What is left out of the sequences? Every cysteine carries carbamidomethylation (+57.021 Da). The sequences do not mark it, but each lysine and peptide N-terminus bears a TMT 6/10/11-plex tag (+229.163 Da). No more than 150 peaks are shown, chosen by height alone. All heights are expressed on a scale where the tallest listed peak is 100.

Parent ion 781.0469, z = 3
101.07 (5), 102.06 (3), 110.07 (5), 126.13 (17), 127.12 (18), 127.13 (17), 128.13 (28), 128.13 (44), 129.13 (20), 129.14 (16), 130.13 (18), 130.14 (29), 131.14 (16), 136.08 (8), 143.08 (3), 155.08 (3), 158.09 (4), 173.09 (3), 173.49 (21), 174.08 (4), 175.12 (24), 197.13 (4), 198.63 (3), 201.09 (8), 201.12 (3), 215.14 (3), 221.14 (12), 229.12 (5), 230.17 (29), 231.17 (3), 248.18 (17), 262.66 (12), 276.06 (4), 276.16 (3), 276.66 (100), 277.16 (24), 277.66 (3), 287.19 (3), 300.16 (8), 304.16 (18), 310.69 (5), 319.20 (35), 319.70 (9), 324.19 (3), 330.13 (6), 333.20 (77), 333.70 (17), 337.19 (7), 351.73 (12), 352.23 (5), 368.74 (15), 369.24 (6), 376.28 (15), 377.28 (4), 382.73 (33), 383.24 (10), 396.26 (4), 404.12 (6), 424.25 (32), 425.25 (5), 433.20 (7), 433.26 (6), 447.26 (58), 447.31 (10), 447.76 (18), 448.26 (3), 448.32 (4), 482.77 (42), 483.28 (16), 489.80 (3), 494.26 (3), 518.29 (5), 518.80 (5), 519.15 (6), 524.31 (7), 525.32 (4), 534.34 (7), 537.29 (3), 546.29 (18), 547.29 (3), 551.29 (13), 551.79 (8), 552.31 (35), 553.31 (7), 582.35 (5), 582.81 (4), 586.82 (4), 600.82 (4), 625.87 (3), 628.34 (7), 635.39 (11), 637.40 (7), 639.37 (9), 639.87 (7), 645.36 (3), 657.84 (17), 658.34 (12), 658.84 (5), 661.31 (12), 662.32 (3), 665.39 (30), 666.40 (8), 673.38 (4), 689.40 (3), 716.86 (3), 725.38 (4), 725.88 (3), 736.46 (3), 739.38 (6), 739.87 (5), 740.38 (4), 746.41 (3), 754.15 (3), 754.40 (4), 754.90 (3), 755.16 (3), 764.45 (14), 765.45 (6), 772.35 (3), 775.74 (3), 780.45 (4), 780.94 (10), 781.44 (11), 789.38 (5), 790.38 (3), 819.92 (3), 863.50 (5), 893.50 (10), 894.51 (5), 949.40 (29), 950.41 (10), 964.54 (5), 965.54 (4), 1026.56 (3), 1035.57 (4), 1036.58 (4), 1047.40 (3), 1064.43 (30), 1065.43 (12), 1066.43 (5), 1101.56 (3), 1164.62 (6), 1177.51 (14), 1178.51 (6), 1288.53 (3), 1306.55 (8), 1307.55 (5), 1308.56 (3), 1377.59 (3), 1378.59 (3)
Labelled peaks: b3++ (276.66) | b4++ (333.20) | b6++ (447.26) | tag reporter (128.13) | b7++ (482.77) | b3 (552.31) | b5++ (382.73) | b2 (424.25) | b4 (665.39) | y8 (1064.43) | tag reporter (130.14) | y7 (949.40) | tag ion (230.17) | tag reporter (128.13) | b3++ isotope (277.16) | y1 (175.12) | tag reporter (129.13) | y4 (546.29) | b6++ isotope (447.76) | tag reporter (130.13) | tag reporter (127.12) | y2 (304.16) | tag reporter (126.13) | b4++ isotope (333.70) | tag reporter (127.13) | tag reporter (129.14) | tag reporter (131.14) | b7++ isotope (483.28) | y9 (1177.51) | y8 isotope (1065.43) | y5 (661.31) | b5++ isotope (383.24) | b6 (893.50) | y7 isotope (950.41) | y10 (1306.55) | b4 isotope (666.40) | int. EA (201.09) | int. VEA (300.16) | a4 (637.40) | a3 (524.31) | y3 (433.20) | b3 isotope (553.31) | int. DCQD (519.15) | int. DCQ (404.12) | b9 (1164.62) | y9 isotope (1178.51) | b8++ (518.29) | b7 (964.54) | y6 (789.38) | immonium Q (101.07) | b6 isotope (894.51) | immonium H (110.07) | b8++ isotope (518.80) | y10 isotope (1307.55) | int. VE (229.12) | y8 2nd isotope (1066.43) | b2 isotope (425.25) | y1-NH3 (158.09) | b9++ (582.81) | a3 isotope (525.32) | int. DC (276.06) | b8 (1035.57) | a2 (396.26) | b8 isotope (1036.58) | b7 isotope (965.54) | y6-NH3 (772.35) | b3++ 2nd isotope (277.66) | y10-H2O (1288.53) | y11 (1377.59) | y4 isotope (547.29) | b1 (287.19) | int. AA (143.08) | int. VE-CO (201.12) | tag ion isotope (231.17) | y8-NH3 (1047.40) | b4-H2O++ (324.19) | y5 isotope (662.32) | immonium E (102.06) | b6++ 2nd isotope (448.26) | y6 isotope (790.38) | y11 isotope (1378.59) | int. EA-CO (173.09) | y10 2nd isotope (1308.56)
Rank 1: GHQLVEAAEIDCQDIEER (0.99)
Elemental formula: C94[13C]4H158N27[15N]O36S | Monoisotopic mass: 2340.1219 Da | Mass error: -1.3 ppm | Intensity explained: 71% | Residues the ladder does not order: none

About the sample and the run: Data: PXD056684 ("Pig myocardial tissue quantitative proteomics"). The sample was obtained from Sus scrofa domesticus. Sample details: strain: Large White; material: myocardial tissue. Enzymatic digestion was performed using trypsin. Spectra from Orbitrap Fusion, fragmentation method HCD.